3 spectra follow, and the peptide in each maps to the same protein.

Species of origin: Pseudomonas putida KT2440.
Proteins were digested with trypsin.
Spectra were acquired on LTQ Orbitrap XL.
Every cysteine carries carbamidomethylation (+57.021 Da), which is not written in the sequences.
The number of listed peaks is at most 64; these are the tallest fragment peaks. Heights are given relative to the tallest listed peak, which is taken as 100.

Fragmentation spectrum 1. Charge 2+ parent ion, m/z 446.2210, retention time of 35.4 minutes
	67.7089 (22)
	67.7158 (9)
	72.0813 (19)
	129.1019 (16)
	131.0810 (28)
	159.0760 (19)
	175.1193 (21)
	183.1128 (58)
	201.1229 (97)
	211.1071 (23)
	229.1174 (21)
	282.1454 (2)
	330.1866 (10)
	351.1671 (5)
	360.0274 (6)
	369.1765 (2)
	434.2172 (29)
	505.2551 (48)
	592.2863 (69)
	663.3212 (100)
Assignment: EVASACVR 99%
Peak annotations:
	67.7089 (22) "n/a"
	67.7158 (9) "n/a"
	72.0813 (19) "Imm-V"
	129.1019 (16) "n/a"
	131.0810 (28) "internal-AS-28"
	159.0760 (19) "internal-AS"
	175.1193 (21) "y1"
	183.1128 (58) "n/a"
	201.1229 (97) "a2"
	211.1071 (23) "b2-18"
	229.1174 (21) "b2"
	282.1454 (2) "b3-18"
	330.1866 (10) "n/a"
	351.1671 (5) "n/a"
	360.0274 (6) "n/a"
	369.1765 (2) "b4-18"
	434.2172 (29) "y3"
	505.2551 (48) "y4"
	592.2863 (69) "y5"
	663.3212 (100) "y6"

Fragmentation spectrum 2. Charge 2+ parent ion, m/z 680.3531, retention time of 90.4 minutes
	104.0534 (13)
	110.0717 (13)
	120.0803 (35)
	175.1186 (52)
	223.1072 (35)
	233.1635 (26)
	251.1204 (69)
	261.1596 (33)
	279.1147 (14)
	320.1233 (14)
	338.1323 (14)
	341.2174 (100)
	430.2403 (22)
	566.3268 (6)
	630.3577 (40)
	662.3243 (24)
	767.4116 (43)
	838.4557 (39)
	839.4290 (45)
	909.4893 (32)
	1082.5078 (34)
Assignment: SYSLAAHSLPSAR 99%
Peak annotations:
	104.0534 (13) "n/a"
	110.0717 (13) "Imm-H"
	120.0803 (35) "n/a"
	175.1186 (52) "y1"
	223.1072 (35) "a2"
	233.1635 (26) "n/a"
	251.1204 (69) "n/a"
	261.1596 (33) "n/a"
	279.1147 (14) "n/a"
	320.1233 (14) "b3-18"
	338.1323 (14) "b3"
	341.2174 (100) "n/a"
	430.2403 (22) "y4"
	566.3268 (6) "n/a"
	630.3577 (40) "y6"
	662.3243 (24) "n/a"
	767.4116 (43) "y7"
	838.4557 (39) "y8"
	839.4290 (45) "n/a"
	909.4893 (32) "y9"
	1082.5078 (34) "n/a"

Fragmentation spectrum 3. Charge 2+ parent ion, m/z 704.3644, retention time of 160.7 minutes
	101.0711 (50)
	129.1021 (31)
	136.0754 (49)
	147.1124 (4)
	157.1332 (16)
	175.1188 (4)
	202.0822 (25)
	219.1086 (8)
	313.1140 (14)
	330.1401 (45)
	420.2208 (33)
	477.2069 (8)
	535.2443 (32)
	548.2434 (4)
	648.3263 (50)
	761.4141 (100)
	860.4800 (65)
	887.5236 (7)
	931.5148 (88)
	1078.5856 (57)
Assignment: SNQFAVLIDSTGR 99%
Peak annotations:
	101.0711 (50) "Imm-Q"
	129.1021 (31) "n/a"
	136.0754 (49) "n/a"
	147.1124 (4) "n/a"
	157.1332 (16) "n/a"
	175.1188 (4) "y1"
	202.0822 (25) "b2"
	219.1086 (8) "n/a"
	313.1140 (14) "b3-17"
	330.1401 (45) "b3"
	420.2208 (33) "y4"
	477.2069 (8) "b4"
	535.2443 (32) "y5"
	548.2434 (4) "b5"
	648.3263 (50) "y6"
	761.4141 (100) "y7"
	860.4800 (65) "y8"
	887.5236 (7) "n/a"
	931.5148 (88) "y9"
	1078.5856 (57) "y10"

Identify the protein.
DNA topoisomerase 4 subunit A (parC, Q88DB5).

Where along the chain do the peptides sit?
EVASACVR (194-201), SNQFAVLIDSTGR (546-558), SYSLAAHSLPSAR (559-571).

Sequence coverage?
34 out of 752 residues (5%).